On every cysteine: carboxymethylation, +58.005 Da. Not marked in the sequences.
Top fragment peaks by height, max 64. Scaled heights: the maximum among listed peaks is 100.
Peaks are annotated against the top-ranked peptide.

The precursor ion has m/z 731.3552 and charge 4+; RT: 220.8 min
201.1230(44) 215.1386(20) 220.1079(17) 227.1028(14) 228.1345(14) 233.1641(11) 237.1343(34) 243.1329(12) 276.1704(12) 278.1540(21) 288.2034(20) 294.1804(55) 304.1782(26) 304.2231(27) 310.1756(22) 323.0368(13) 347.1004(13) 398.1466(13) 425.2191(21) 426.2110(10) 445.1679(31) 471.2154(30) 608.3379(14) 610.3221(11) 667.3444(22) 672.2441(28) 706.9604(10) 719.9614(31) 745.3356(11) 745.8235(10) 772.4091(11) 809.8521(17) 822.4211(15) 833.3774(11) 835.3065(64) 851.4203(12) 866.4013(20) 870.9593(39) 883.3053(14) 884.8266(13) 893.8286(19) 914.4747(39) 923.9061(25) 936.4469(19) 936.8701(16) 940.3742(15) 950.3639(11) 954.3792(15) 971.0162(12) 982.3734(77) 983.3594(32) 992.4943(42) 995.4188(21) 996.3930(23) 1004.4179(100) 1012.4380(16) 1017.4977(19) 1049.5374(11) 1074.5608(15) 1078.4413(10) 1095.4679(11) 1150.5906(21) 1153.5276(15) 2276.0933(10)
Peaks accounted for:
  278.15 y2
  425.22 y3
  667.34 y5
  992.49 y8
  822.42 y14++
  870.96 y15++
  914.47 y16++
  971.02 y17++
  237.13 b2
  398.15 b3
  672.24 b5
  835.31 b6
  982.37 b7
  1095.47 b8
  954.38 a7
Putative peptide: VHCCLYFISPTGHSLRPLDLEFMK
Estimated confidence: secure
Modifications: only the fixed ones
Formula: C132H200N32O37S3
Theoretical neutral mass: 2921.3914 Da
Precursor mass error: +0.1 ppm
Explained intensity: 32%
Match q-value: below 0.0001

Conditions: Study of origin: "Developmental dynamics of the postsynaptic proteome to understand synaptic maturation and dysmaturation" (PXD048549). Organisms in this study: Callithrix jacchus and Mus musculus. Recorded for this sample: health: normal; time: adult; extract: postsynaptic density fraction. Enzyme used for proteolysis: trypsin. Instrument: Q Exactive HF-X; fragmentation: HCD.